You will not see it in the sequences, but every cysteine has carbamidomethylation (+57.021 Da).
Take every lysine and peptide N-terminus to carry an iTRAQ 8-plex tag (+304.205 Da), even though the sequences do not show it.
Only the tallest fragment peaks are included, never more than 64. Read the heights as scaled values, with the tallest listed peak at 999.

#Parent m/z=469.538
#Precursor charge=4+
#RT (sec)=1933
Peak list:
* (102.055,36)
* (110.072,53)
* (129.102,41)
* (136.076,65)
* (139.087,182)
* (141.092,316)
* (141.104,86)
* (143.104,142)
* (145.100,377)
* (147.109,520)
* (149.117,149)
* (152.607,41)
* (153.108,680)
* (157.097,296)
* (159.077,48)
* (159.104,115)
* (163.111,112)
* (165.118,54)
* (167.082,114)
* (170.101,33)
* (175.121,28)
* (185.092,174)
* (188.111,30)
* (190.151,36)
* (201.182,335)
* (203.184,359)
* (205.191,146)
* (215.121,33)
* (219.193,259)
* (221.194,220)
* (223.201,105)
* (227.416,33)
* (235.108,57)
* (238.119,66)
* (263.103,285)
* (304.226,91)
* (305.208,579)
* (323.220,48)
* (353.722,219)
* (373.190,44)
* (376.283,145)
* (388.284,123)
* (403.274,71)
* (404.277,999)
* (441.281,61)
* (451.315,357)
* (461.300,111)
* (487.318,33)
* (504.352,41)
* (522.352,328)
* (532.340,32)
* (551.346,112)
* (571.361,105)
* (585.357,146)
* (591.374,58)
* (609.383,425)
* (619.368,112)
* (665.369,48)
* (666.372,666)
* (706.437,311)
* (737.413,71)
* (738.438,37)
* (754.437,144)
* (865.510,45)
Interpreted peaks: 451.315 [y1], 522.352 [y2], 609.383 [y3], 706.437 [y4], 353.722 [y4²⁺], 404.277 [b1], 551.346 [b2], 666.372 [b3], 737.413 [b4], 585.357 [b5²⁺], 591.374 [y3-H2O], 376.283 [a1], 619.368 [internal DAK], 305.208 [cleaved tag]
Proposed peptide: VFDAKPSAK
Match probability: 99%
Competing matches: none
Mods: only the fixed ones
Molecular formula: C65[13C]21H143N20[15N]3O22
Explained intensity: 40%
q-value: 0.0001

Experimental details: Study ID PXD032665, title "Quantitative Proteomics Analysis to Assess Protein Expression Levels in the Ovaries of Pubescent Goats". Organism: Capra hircus. Sample details: strain: Anhui white goat; material: ovary; itraq mix: prepubertal and pubertal ovaries. Protease: trypsin. What were the spectra measured on? Q Exactive HF.